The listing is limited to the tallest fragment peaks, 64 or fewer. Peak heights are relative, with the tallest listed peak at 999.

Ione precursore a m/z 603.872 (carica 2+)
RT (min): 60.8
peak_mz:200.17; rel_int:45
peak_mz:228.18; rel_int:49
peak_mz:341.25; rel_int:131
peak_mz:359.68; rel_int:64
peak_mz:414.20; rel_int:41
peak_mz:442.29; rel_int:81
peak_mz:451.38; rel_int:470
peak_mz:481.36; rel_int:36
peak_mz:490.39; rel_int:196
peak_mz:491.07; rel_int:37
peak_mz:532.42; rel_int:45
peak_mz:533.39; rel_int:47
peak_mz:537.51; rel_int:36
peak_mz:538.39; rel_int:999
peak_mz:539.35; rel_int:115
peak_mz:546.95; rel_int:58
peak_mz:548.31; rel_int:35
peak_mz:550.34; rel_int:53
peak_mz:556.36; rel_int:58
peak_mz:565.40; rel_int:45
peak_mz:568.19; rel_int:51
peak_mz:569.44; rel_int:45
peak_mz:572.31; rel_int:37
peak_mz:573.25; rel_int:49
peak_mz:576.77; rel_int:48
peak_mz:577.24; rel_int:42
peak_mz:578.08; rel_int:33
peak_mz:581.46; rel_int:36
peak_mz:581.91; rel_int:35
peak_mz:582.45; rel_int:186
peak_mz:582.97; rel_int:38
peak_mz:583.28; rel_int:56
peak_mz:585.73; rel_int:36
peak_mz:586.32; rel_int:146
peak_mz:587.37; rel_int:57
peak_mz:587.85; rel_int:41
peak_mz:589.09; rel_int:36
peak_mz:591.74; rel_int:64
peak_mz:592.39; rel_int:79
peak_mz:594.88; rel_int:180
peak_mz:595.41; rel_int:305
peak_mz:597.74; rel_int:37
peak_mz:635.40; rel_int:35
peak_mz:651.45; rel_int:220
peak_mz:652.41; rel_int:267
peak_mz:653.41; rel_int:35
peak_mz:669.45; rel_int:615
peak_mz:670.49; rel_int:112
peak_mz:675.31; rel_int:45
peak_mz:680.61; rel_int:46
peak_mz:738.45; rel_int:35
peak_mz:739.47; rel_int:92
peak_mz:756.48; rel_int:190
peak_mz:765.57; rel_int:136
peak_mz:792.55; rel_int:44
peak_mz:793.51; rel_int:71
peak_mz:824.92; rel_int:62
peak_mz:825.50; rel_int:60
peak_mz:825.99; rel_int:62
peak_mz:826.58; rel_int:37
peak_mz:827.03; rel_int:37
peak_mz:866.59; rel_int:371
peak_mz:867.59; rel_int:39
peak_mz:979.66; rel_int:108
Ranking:
1. NIITNLSK(+304.21) | 0.99
Mods: a TMTpro tag on K8 | Matched intensity: 63% | Bond coverage: 6 of 7 | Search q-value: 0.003 | Measured neutral mass: 1205.729 Da
Peaks accounted for: y2 = 538.39 | b6 = 669.45 | y1 = 451.38 | y5 = 866.59 | b6-NH3 = 652.41 | y3 = 651.45 | y6^2+ = 490.39 | b7 = 756.48 | precursor-H2O^2+ = 594.88 | y4 = 765.57 | b3 = 341.25 | b6 M+1 = 670.49 | y6 = 979.66 | b7-NH3 = 739.47 | b4 = 442.29 | b5 = 556.36 | b2 = 228.18 | a2 = 200.17 | y5 M+1 = 867.59 | b7-H2O = 738.45 | b6-NH3 M+1 = 653.41

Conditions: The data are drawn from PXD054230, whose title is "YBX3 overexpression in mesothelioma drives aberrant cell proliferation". Sample: Homo sapiens. Sample conditions: material: cultured cells; extract: OOPS interface (RNA-bound proteins); mixed conditions: mesothelioma patient-derived cell lines 7T, 8T, 13T and healthy primary control cells. Proteolysis: trypsin. Acquisition details: instrument Orbitrap Fusion Lumos, fragmentation CID. Fragment tolerance: 0.5 m/z.